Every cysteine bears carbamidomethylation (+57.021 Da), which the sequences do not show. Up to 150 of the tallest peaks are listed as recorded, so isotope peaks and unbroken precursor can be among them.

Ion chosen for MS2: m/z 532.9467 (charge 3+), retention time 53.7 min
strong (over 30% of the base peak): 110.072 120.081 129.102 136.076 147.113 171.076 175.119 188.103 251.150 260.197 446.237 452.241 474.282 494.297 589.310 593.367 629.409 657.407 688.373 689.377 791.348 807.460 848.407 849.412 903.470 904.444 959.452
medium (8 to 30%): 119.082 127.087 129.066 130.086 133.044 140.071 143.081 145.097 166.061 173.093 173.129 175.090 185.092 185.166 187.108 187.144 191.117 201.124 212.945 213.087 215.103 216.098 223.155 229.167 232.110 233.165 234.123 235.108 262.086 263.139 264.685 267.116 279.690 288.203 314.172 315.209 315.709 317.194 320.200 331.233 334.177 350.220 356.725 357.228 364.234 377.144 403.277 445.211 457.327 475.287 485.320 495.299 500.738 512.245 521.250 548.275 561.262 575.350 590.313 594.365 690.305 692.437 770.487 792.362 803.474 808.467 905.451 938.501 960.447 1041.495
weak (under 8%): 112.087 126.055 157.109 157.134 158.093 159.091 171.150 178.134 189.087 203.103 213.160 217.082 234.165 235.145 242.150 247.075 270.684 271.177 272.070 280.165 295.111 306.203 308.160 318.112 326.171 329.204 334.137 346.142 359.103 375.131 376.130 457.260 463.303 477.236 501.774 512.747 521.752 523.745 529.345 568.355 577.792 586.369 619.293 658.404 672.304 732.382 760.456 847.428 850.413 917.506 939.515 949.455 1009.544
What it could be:
1. ETLVLHLTEDEAAR: confident, 99%
Mods: none; Cleavages seen: 9 of 13; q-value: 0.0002; From protein: Phosphatidylinositol 3-kinase (DPMN_058202, A0A9D4HFU8); Protein positions: 493-506; Measured neutral mass: 1595.818 Da; Order taken from the database: E1-V4
Fragment matches:
- y1+, 175.119
- y3+, 317.194
- y4+, 446.237
- y5+, 561.262
- y6+, 690.305
- y7+, 791.348
- y8+, 904.444
- y9+, 1041.495
- y9++, 521.250
- y10++, 577.792
- y1-H2O+, 157.109
- y1-NH3+, 158.093
- y9-H2O++, 512.245
- b2-H2O+, 213.087
- b3-H2O+, 326.171
- a2+, 203.103
- immonium H, 110.072
- immonium R-NH3, 112.087
- y9-H2O++ M+1, 512.747
- y9++ M+1, 521.752
- y8+ M+1, 905.451

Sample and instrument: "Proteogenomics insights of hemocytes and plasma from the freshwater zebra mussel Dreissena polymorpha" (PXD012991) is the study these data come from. The sample was prepared from Dreissena polymorpha. Digest: trypsin. Acquired on Q Exactive.